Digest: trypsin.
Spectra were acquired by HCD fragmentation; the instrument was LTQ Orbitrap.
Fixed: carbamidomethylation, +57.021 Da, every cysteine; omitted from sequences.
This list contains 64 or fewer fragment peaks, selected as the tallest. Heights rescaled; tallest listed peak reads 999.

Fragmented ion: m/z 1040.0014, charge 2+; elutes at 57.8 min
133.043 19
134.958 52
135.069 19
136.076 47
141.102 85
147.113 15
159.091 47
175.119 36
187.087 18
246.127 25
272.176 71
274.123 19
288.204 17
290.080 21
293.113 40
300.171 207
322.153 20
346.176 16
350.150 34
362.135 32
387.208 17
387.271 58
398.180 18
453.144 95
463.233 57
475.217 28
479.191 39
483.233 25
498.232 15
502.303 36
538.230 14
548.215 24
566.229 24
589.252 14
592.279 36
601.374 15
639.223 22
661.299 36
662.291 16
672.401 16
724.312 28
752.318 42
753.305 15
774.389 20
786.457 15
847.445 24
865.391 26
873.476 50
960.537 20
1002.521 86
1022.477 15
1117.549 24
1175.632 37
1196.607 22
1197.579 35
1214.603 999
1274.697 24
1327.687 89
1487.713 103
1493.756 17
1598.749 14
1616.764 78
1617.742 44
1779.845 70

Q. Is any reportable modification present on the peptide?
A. No.

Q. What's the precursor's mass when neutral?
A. By the relation M = (m/z − 1.00728) × 2, M is 2077.988 Da.

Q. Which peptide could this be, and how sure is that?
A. IWYECIPDESNAVDVLR (prob. 0.99)

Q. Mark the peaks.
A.
* 175.119 = y1
* 288.204 = y2
* 387.271 = y3
* 502.303 = y4
* 601.374 = y5
* 672.401 = y6
* 786.457 = y7
* 873.476 = y8
* 1002.521 = y9
* 1117.549 = y10
* 1214.603 = y11
* 1327.687 = y12
* 1487.713 = y13
* 1616.764 = y14
* 1779.845 = y15
* 300.171 = b2
* 463.233 = b3
* 592.279 = b4
* 752.318 = b5
* 865.391 = b6
* 1196.607 = y11-H2O
* 1197.579 = y11-NH3
* 1598.749 = y14-H2O
* 272.176 = a2
* 724.312 = a5
* 246.127 = internal CI-CO
* 274.123 = internal CI
* 290.080 = internal EC
* 293.113 = internal YE
* 322.153 = internal WY-CO
* 350.150 = internal WY
* 453.144 = internal YEC
* 479.191 = internal WYE
* 566.229 = internal YECI
* 639.223 = internal WYEC
* 133.043 = imm(C(cam))
* 136.076 = imm(Y)
* 159.091 = imm(W)

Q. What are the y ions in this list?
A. y1, y2, y3, y4, y5, y6, y7, y8, y9, y10, y11, y12, y13, y14 and y15.

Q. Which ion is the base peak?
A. Assignment for m/z 1214.603: y11, i.e. the last 11 residues (PDESNAVDVLR), charge 1+.